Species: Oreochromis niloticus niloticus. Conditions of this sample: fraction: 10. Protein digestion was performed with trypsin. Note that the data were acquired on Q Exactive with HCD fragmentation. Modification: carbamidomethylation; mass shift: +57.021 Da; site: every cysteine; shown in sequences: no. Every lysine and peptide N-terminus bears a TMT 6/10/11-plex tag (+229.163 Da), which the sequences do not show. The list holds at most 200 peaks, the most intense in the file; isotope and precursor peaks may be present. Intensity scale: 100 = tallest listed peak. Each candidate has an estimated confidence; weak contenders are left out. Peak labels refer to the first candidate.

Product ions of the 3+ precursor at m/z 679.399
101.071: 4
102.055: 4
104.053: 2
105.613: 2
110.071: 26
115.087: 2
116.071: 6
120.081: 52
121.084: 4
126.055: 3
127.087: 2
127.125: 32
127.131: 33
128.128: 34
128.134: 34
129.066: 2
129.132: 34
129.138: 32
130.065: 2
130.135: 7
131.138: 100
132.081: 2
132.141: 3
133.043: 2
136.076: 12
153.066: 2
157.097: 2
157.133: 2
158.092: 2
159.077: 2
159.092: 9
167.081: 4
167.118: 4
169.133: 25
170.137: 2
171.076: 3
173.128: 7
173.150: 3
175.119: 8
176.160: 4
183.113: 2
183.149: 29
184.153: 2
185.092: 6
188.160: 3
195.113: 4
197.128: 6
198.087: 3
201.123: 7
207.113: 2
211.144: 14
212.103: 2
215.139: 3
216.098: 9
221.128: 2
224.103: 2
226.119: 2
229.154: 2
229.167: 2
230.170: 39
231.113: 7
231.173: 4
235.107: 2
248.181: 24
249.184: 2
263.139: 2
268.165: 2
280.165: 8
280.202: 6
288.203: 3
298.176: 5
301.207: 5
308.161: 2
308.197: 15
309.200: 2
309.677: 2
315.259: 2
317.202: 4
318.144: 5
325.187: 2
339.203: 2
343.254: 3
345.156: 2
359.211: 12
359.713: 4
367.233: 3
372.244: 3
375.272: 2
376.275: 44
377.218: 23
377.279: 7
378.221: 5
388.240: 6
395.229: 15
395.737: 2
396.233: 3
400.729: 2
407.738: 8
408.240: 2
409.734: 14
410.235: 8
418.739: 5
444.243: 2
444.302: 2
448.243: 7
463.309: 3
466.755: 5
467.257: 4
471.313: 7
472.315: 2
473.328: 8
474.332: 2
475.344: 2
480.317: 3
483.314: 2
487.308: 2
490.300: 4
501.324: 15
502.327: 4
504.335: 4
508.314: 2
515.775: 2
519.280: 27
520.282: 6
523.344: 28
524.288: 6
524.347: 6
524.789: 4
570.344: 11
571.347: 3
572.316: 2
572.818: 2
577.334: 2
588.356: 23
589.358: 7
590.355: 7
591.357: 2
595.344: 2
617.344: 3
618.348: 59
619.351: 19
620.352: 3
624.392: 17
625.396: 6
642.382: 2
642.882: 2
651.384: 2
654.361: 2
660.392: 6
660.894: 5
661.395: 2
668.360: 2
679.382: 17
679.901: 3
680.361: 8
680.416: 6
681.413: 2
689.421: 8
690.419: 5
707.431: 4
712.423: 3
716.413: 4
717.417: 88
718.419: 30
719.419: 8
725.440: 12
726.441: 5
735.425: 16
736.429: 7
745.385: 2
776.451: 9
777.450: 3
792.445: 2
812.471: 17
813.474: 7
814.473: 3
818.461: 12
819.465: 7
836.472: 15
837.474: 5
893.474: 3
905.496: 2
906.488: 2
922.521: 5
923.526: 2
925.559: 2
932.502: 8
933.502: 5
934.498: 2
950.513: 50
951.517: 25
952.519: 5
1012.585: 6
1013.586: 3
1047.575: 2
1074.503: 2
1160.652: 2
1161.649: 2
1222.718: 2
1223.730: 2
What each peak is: 131.14 reporter; 717.42 b5+; 618.35 b4+; 120.08 Imm-F; 376.28 y1+; 230.17 intact tag; 128.13 reporter; 128.13 reporter; 129.13 reporter; 127.13 reporter; 129.14 reporter; 127.13 reporter; 718.42 b5+ isotope; 523.34 y2+; 519.28 b3+; 619.35 b4+ isotope; 624.39 y3+; 812.47 y5+; 395.23 internal PPIS; 308.20 internal PPI; 725.44 y4+; 689.42 a5+; 719.42 b5+ 2nd isotope; 280.17 internal PIS-H2O; 448.24 b2+; 130.14 reporter; 813.47 y5+ isotope; 590.36 a4+; 377.28 y1+ isotope; 625.40 y3+ isotope; 520.28 b3+ isotope; 660.39 y10++; 1012.59 y7+; 524.35 y2+ isotope; 726.44 y4+ isotope; 690.42 a5+ isotope; 660.89 y10++ isotope; 298.18 internal PIS; 121.08 Imm-F isotope; 317.20 b1+; 707.43 y4-H2O+; 231.17 intact tag isotope; 132.14 reporter isotope; 620.35 b4+ 2nd isotope; 396.23 internal PPIS isotope; 1013.59 y7+ isotope; 367.23 internal AVVP; 814.47 y5+ 2nd isotope; 309.20 internal PPI isotope; 925.56 y6+; 595.34 internal PPISLS; 104.05 Imm-M; 661.40 y10++ 2nd isotope; 651.38 y10-H2O++; 508.31 internal PPISL; 1222.72 y9+; 1223.73 y9+ isotope; 591.36 a4+ isotope
Candidates:
#1 SMAVVPPISLSTTFK (0.99)
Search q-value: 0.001
Source protein: Cystathionine gamma-lyase (CTH, A0A669EUB1)
Protein's organism: Oreochromis niloticus
Neutral mass: 2035.175 Da
Order not shown by the fragments: P7-I8